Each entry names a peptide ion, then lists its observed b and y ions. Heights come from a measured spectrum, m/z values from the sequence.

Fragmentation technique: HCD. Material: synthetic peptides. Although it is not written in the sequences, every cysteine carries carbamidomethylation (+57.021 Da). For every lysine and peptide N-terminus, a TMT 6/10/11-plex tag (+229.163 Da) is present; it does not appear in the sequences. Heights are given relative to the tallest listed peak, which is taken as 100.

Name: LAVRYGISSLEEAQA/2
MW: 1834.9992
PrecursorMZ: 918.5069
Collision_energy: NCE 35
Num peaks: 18
218.114 16 y2
289.151 5 y3
343.254 25 b1
414.291 14 b2
501.819 4 b7^2
513.360 9 b3
588.851 21 b9^2
645.393 21 b10^2
669.461 9 b4
709.914 75 b11^2
774.435 100 b12^2
809.954 38 b13^2
873.983 25 b14^2
1176.694 5 b9
1289.778 7 b10
1418.820 12 b11
1493.759 5 y14
1547.863 14 b12

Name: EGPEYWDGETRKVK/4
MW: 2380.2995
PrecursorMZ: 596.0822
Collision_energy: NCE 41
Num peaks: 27
359.213 26 b1
363.922 41 y5^3
376.276 19 y1
416.234 41 b2
416.805 13 y3^2
425.943 100 y7^3
464.285 2 y8^3
475.344 9 y2
513.287 3 b3
526.312 4 y9^3
545.379 8 y5^2
580.666 6 y10^3
609.900 1 y6^2
638.411 22 y7^2
642.330 47 b4
656.031 4 y12^3
675.039 7 y13^3
695.925 15 y8^2
788.964 10 y9^2
805.393 15 b5
832.602 1 y3
870.496 6 y10^2
935.017 4 y11^2
983.544 1 y12^2
991.472 2 b6
1012.054 3 y13^2
1106.499 11 b7

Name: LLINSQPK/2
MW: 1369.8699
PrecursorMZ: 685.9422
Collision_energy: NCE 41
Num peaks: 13
343.254 70 b1
376.276 15 y1
456.338 63 b2
473.328 100 y2
569.422 24 b3
601.387 3 y3
683.465 21 b4
688.419 9 y4
770.497 13 b5
802.462 13 y5
898.556 12 b6
915.546 6 y6
1028.630 5 y7

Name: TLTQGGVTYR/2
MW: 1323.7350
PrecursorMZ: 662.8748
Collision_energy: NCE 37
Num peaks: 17
175.119 100 y1
331.218 45 b1
338.182 8 y2
439.230 8 y3
444.302 29 b2
538.298 3 y4
545.350 20 b3
595.320 9 y5
652.341 19 y6
673.408 20 b4
730.430 15 b5
780.400 15 y7
787.451 67 b6
881.448 37 y8
886.520 36 b7
987.567 23 b8
994.532 39 y9

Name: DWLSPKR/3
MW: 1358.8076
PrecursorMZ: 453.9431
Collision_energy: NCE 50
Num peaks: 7
175.119 38 y1
315.218 3 y3^2
345.197 100 b1
415.276 1 y5^2
531.276 30 b2
644.361 8 b3
731.393 3 b4